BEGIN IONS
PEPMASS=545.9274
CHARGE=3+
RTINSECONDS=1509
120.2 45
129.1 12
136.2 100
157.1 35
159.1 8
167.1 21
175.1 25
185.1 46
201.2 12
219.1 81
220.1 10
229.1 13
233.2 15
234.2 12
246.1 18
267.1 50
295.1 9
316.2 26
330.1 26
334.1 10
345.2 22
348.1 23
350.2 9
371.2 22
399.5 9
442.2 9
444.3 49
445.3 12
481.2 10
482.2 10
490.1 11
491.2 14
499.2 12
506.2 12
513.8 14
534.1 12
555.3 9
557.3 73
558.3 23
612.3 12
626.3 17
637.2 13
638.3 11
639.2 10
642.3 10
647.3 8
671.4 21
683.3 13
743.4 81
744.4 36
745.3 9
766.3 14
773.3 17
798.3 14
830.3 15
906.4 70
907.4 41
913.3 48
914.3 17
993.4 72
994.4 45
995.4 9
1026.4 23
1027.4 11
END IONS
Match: YMSDIIDDALQHSK - near certain, 99%
Modified residues: none; Share of listed intensity explained: 25%; Cleavages seen: 8 of 13; Protein's organism: Drosophila melanogaster; Measured neutral mass: 1634.760 Da; Residues the ladder does not order: Y1-M2, S3-I5, H12-K14
Explained peaks:
imm. Y 136.2
a2 or y7³⁺ 267.1
b2 295.1
y3 371.2
y7²⁺ 399.5
y4-H2O 481.2
y4-NH3 482.2
y4 499.2
y9²⁺ 513.8
y5 612.3
y12²⁺ 671.4
y6 683.3
y7 798.3
y8 913.3
y8 isotope 914.3
y9 1026.4
y9 isotope 1027.4

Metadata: The study covers Drosophila melanogaster and Homo sapiens. Sample details: strain: S2. Proteolysis was carried out with trypsin. Measurements were performed with Orbitrap Fusion as the instrument. Fragment m/z values are accurate only to about 0.5.